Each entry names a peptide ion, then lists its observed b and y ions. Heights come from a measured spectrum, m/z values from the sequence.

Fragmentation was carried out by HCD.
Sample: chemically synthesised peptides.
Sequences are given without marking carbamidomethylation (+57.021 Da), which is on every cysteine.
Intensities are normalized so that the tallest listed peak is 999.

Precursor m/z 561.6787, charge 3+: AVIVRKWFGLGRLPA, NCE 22
171.1128; 293 [b2]
187.1077; 85 [y2]
284.1969; 89 [b3]
415.7478; 83 [y8(2+)]
427.2740; 139 [b7(2+)]
500.8082; 215 [b8(2+)]
508.7874; 87 [y9(2+)]
513.3143; 159 [y5]
529.3189; 124 [b9(2+)]
585.8610; 38 [b10(2+)]
626.3984; 94 [y6]
650.8855; 88 [y11(2+)]
667.4614; 86 [b6]
683.4199; 341 [y7]
700.4197; 375 [y12(2+)]
748.9642; 96 [b13(2+)]
756.9617; 999 [y13(2+)]
830.4883; 205 [y8]

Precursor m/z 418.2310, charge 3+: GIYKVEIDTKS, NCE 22
106.0499; 12 [y1]
171.1128; 150 [b2]
225.6134; 6 [y4(2+)]
234.1448; 27 [y2]
282.1554; 20 [y5(2+)]
334.1761; 6 [b3]
335.1925; 125 [y3]
345.6947; 8 [b6(2+)]
346.6767; 1 [y6(2+)]
396.2109; 2 [y7(2+)]
402.2367; 1 [b7(2+)]
450.2195; 99 [y4]
459.7502; 1 [b8(2+)]
460.2584; 65 [y8(2+)]
462.2711; 4 [b4]
510.2740; 1 [b9(2+)]
541.7900; 999 [y9(2+)]
561.3395; 10 [b5]
563.3035; 37 [y5]
574.3215; 1 [b10(2+)]
690.3821; 56 [b6]
692.3461; 33 [y6]
791.4146; 94 [y7]
803.4662; 2 [b7]
918.4931; 1 [b8]
919.5095; 3 [y8]

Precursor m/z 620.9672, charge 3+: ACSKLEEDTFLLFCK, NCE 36
147.1128; 158 [y1]
232.0750; 222 [b2]
284.1516; 9 [y4(2+)]
307.1435; 999 [y2]
319.1071; 47 [b3]
447.2020; 32 [b4]
454.2119; 819 [y3]
467.2028; 26 [b8(2+)]
517.7266; 44 [b9(2+)]
560.2861; 122 [b5]
567.2960; 659 [y4]
680.3800; 467 [y5]
689.3287; 112 [b6]
818.3713; 70 [b7]
827.4484; 149 [y6]
928.4961; 30 [y7]
933.3982; 122 [b8]
1034.4459; 99 [b9]
1043.5231; 30 [y8]
1172.5657; 13 [y9]
1181.5143; 50 [b10]

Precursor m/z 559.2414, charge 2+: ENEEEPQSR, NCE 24
175.1190; 559 [y1]
244.0928; 79 [b2]
262.1510; 85 [y2]
487.2623; 999 [y4]
616.3049; 270 [y5]
745.3475; 217 [y6]
874.3901; 245 [y7]

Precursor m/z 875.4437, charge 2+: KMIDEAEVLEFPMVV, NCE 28
118.0863; 194 [y1]
217.1547; 382 [y2]
445.2479; 999 [y4]
579.7892; 185 [b10(2+)]
592.3163; 256 [y5]
653.3234; 180 [b11(2+)]
701.8498; 343 [b12(2+)]
767.3700; 190 [b13(2+)]
816.9042; 173 [b14(2+)]
916.4445; 390 [b8]
1029.5286; 176 [b9]
1158.5710; 496 [b10]
1305.6395; 827 [b11]

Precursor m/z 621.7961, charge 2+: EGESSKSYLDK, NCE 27
147.1128; 794 [y1]
187.0713; 492 [b2]
262.1397; 941 [y2]
375.2238; 207 [y3]
464.2427; 378 [y8(2+)]
528.7640; 343 [y9(2+)]
557.2748; 999 [y10(2+)]
625.3192; 613 [y5]
753.4141; 352 [y6]
840.4462; 359 [y7]
927.4782; 569 [y8]
981.4524; 473 [b9]
1096.4794; 578 [b10]

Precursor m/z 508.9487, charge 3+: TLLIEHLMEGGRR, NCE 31
175.1190; 83 [y1]
215.1390; 201 [b2]
223.1351; 20 [y4(2+)]
328.2231; 47 [b3]
353.1767; 8 [y6(2+)]
409.7187; 16 [y7(2+)]
445.2630; 16 [y4]
478.2482; 130 [y8(2+)]
542.7695; 237 [y9(2+)]
569.3022; 6 [b10(2+)]
599.3115; 446 [y10(2+)]
655.8535; 999 [y11(2+)]
705.3461; 12 [y6]
712.3956; 53 [y12(2+)]
818.4301; 12 [y7]
1137.5973; 7 [b10]

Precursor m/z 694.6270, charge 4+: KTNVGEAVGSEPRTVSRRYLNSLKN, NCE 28
133.0608; 263 [y1]
230.1499; 96 [b2]
261.1557; 56 [y2]
315.1663; 51 [b6(2+)]
344.1928; 46 [b3]
426.2347; 64 [y7(2+)]
443.2613; 82 [b4]
568.6603; 423 [y14(3+)]
629.3253; 91 [b6]
642.3486; 38 [b18(3+)]
659.6923; 40 [y17(3+)]
692.7151; 42 [y18(3+)]
700.3624; 60 [b7]
716.3942; 165 [y19(3+)]
734.3977; 166 [b20(3+)]
759.4084; 79 [y20(3+)]
772.4120; 36 [b21(3+)]
778.4155; 845 [y21(3+)]
811.4384; 342 [y22(3+)]
839.1174; 265 [b23(3+)]
849.4526; 705 [y23(3+)]
852.4868; 37 [y14(2+)]
881.8157; 110 [b24(3+)]
883.1352; 999 [y24(3+)]
943.4843; 52 [b10]
989.0349; 36 [y17(2+)]
1038.5691; 34 [y18(2+)]
1072.5270; 56 [b11]
1167.1196; 42 [y21(2+)]

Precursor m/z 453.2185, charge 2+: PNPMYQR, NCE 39
175.1190; 912 [y1]
212.1030; 473 [b2]
303.1775; 89 [y2]
309.1557; 31 [b3]
347.6707; 93 [y5(2+)]
466.2408; 293 [y3]
597.2814; 276 [y4]
694.3341; 999 [y5]
808.3770; 161 [y6]

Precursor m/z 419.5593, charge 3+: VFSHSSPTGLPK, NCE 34
147.1128; 215 [y1]
244.1656; 999 [y2]
247.1441; 24 [b2]
306.6894; 61 [y6(2+)]
357.2496; 30 [y3]
414.2711; 74 [y4]
462.2509; 250 [y9(2+)]
505.7669; 105 [y10(2+)]
507.2562; 32 [b10(2+)]
515.3188; 76 [y5]
579.3011; 77 [y11(2+)]
612.3715; 166 [y6]
645.2991; 31 [b6]
699.4036; 93 [y7]
786.4356; 232 [y8]
900.4210; 20 [b9]
923.4945; 31 [y9]

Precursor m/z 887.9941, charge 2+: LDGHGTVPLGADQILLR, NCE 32
175.1190; 62 [y1]
229.1183; 5 [b2]
288.2030; 15 [y2]
389.1981; 10 [b8(2+)]
401.2871; 25 [y3]
423.1987; 103 [b4]
480.2201; 84 [b5]
514.3712; 10 [y4]
548.3297; 14 [y10(2+)]
581.2678; 150 [b6]
597.8639; 4 [y11(2+)]
631.3122; 4 [b13(2+)]
642.4297; 166 [y5]
680.3362; 211 [b7]
745.4279; 38 [y14(2+)]
757.4567; 23 [y6]
773.9387; 22 [y15(2+)]
777.3890; 5 [b8]
828.4938; 18 [y7]
831.4521; 11 [y16(2+)]
885.5153; 91 [y8]
890.4730; 13 [b9]
947.4945; 3 [b10]
998.5993; 35 [y9]
1018.5316; 5 [b11]
1095.6521; 999 [y10]
1133.5586; 7 [b12]
1194.7205; 118 [y11]
1261.6172; 5 [b13]
1295.7682; 77 [y12]
1352.7897; 194 [y13]
1374.7012; 3 [b14]
1487.7853; 2 [b15]
1546.8700; 2 [y15]
1600.8694; 4 [b16]

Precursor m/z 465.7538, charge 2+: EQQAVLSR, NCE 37
175.1190; 454 [y1]
237.6554; 5 [y4(2+)]
258.1085; 113 [b2]
262.1510; 463 [y2]
273.1739; 5 [y5(2+)]
375.2350; 998 [y3]
386.1670; 24 [b3]
457.2041; 12 [b4]
474.3035; 759 [y4]
545.3406; 999 [y5]
673.3992; 879 [y6]
801.4577; 7 [y7]